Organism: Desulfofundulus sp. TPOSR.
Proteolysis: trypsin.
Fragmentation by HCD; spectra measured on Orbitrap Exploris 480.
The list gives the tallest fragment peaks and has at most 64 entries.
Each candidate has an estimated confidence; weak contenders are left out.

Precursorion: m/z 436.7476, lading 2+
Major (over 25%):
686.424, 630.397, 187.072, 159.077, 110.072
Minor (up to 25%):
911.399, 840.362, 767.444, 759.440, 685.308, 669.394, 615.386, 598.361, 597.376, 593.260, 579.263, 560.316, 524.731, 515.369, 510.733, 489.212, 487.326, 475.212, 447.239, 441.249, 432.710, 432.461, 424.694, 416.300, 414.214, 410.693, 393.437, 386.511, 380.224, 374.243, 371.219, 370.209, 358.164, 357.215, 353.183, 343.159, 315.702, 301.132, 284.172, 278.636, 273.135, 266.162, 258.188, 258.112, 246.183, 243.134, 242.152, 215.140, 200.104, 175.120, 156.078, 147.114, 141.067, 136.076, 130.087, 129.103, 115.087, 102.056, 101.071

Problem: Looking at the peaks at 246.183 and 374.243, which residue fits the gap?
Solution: That is a gap of 128.060, so it matches glutamine (Q) (residue mass 128.059).

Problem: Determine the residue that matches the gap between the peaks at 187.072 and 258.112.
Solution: The distance between the peaks is 71.040, which fits the residue mass of alanine (A), 71.037.

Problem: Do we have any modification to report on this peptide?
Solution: No.

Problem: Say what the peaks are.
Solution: 159.077: a_2, 686.424: y_6, 187.072: b_2, 487.326: y_4, 129.103: y_1-18, 598.361: y_5-17, 615.386: y_5, 130.087: y_1-17, 147.114: y_1, 246.183: y_2, 374.243: y_3, 101.071: immonium Q, 357.215: y_3-17, 258.112: b_3, 441.249: int(AQLQ), 669.394: y_6-17, 370.209: int(QLQ)

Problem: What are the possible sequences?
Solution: DAAQLQVK
Conf.: secure, 99%

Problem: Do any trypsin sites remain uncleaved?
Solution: No.